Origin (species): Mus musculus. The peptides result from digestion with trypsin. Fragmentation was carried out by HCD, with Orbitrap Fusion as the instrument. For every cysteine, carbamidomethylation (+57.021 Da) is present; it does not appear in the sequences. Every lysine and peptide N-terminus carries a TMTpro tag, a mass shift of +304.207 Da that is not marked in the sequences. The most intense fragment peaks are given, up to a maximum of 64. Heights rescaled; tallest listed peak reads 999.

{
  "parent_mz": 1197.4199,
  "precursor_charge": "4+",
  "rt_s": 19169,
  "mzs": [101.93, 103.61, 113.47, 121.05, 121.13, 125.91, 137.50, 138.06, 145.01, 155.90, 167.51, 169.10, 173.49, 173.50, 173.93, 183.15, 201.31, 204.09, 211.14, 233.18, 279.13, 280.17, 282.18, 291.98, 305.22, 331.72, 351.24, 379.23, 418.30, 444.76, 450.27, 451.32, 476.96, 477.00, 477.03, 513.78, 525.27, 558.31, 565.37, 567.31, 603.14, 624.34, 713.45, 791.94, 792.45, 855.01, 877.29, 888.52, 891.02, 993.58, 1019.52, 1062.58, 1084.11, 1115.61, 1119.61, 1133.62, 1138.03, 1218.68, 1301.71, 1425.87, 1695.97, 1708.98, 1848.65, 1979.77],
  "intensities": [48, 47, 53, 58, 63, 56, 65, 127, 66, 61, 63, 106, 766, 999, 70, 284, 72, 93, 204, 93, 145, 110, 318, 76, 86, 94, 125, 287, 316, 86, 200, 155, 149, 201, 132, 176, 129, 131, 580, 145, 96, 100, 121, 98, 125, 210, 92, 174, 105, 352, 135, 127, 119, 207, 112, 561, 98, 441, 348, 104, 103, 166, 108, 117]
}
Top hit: IFPPESSAPAPLALPLSVTSAPTAVNSSAPADKPLSNMK (very likely, 90%)
Modifications: only the fixed ones | Molecular formula: C197[13C]21H356N46[15N]6O64S | Monoisotopic mass: 4785.6448 Da | Mass error: +1.2 ppm | Explained intensity: 44% | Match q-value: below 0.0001 | Neutral mass: 4785.650 Da | Order taken from the database: P3-E5, P9-A10, P11-L14, P15-A21, P22-A24, V25-A29, P30-D32, P34-M38
Matched peaks:
- 451.32: y_1
- 993.58: y_6
- 1425.87: y_7
- 713.45: y_7²⁺
- 1708.98: y_10
- 855.01: y_10²⁺
- 1084.11: y_15²⁺
- 1218.68: y_18²⁺
- 418.30: b_1
- 565.37: b_2
- 888.52: b_5
- 1062.58: b_7
- 1133.62: b_8
- 1301.71: b_10
- 1695.97: b_14
- 1115.61: b_8-H2O
- 282.18: internal-APL
- 379.23: internal-PAPL
- 450.27: internal-PAPLA
- 305.22: tag ion